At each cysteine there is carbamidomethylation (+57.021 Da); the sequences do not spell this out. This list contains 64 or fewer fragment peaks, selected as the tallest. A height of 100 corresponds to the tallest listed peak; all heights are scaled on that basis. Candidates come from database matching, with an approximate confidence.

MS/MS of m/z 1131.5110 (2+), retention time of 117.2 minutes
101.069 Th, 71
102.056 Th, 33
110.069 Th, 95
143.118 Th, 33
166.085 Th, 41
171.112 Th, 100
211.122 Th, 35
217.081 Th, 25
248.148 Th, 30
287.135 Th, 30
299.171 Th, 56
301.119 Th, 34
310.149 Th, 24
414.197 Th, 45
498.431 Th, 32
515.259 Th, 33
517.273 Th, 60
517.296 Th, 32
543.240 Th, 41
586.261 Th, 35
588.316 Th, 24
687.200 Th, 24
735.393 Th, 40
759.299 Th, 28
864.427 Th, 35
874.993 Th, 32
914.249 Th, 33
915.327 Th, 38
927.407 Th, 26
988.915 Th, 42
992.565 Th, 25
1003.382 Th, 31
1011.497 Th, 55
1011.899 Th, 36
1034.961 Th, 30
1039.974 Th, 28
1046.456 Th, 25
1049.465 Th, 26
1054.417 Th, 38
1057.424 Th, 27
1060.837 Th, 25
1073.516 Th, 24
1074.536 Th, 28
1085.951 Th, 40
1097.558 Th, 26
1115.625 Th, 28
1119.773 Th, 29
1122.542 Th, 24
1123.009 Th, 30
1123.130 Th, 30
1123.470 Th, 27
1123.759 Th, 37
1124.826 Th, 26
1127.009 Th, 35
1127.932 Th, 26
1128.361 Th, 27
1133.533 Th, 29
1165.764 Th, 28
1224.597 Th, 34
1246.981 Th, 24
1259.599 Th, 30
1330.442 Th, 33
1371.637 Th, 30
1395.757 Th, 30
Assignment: AVQDETDDETFFEFAHTLF
Probability correct: 0.90
Modified residues: none | Formula: C103H140N22O36 | Calculated mass: 2260.9801 Da | Error: +12.1 ppm | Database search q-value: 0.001 | Protein match: DsbA family protein (dsbG, I3R405)
Fragment ions:
- 101.069: Q immonium
- 102.056: E immonium
- 110.069: H immonium
- 143.118: a2+
- 166.085: y1+
- 171.112: b2+
- 299.171: b3+
- 310.149: int AHT
- 414.197: b4+
- 517.273: y4+
- 543.240: b5+
- 588.316: y5+
- 735.393: y6+
- 864.427: y7+
- 1003.382: b9+
- 1011.497: y8+
- 1046.456: y17++
- 1259.599: y10+

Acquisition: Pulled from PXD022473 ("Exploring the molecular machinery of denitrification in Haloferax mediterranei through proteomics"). Taxon: Haloferax mediterranei ATCC 33500. The study characterises the membrane proteome of the haloarchaeon Haloferax mediterranei grown anaerobically with nitrate (denitrifying conditions). Membranes were solubilised with Triton X-100 into micelles, which were enriched for denitrification enzymes by two anion-exchange chromatography steps, and the crude extract and eluates were analysed by LC-MS/MS. The digestion used trypsin. Dissociation method: CID.